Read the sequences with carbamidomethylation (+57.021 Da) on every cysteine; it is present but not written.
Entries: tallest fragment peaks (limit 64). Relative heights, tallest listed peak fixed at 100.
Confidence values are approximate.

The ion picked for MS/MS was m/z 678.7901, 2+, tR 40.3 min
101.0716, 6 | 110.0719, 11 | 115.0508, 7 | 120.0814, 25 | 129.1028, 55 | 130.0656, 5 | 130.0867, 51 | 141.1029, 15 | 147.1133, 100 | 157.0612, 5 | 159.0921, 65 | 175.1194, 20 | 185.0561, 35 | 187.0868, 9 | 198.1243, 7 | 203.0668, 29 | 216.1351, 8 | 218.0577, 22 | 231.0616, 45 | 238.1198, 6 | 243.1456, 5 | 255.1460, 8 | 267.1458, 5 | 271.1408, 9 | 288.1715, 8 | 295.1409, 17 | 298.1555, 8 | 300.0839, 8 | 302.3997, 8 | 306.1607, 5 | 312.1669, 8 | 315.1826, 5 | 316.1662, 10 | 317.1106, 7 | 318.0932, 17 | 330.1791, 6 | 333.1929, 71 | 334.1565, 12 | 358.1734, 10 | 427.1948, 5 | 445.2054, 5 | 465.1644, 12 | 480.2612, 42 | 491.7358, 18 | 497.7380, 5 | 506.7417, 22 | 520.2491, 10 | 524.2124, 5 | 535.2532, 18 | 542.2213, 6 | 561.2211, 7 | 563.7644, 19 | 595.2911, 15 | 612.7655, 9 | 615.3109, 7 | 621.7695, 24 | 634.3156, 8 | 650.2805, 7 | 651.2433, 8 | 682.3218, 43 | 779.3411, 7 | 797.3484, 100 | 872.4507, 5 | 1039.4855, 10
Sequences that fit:
#1 DDSK[GG]DSDFWK 99%
Modified residues: a diglycine remnant of ubiquitin on K4
Formula: C58H81N15O23
Calculated mass: 1355.5630 Da
Precursor error: +2.0 ppm
Intensity explained: 69%
Cleavages seen: 8 of 9
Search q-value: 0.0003
From protein: Protein OS-9 (OS9, Q13438)
Position in protein: 304-313
Stretches of unproven order: none
Annotation: 147.11: y1 | 797.35: y6 | 333.19: y2 | 159.09: Imm-W | 129.10: y1-H2O | 130.09: y1-NH3 | 231.06: b2 | 682.32: y5 | 480.26: y3 | 203.07: a2 | 120.08: Imm-F | 563.76: y8(2+) | 318.09: b3 | 595.29: y4 | 334.16: internal FW | 465.16: internal DSDF | 316.17: y2-NH3 | 520.25: y7(2+) | 1039.49: y7 | 358.17: internal K[GG]D | 612.77: y9-NH3(2+) | 312.17: internal SK[GG]-H2O | 300.08: b3-H2O | 779.34: y6-H2O | 542.22: b4-H2O | 330.18: internal SK[GG] | 445.21: internal DSK[GG] | 427.19: internal DSK[GG]-H2O | 306.16: internal FW-CO | 315.18: y2-H2O

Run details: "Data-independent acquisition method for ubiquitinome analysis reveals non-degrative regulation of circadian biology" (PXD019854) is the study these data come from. Species sampled: Homo sapiens. Sample conditions: strain: U2OS; material: cells; treatment: MG132 (proteasome inhibitor); dose: 10 µM; time: 4 h; medium: DMEM with 10% fetal bovine serum; extract: diGly (K-ε-GG) antibody enrichment; fraction: pool P2. The protein sample was treated with trypsin for digestion. The peptide ions were fragmented by HCD; the mass spectrometer was Q Exactive.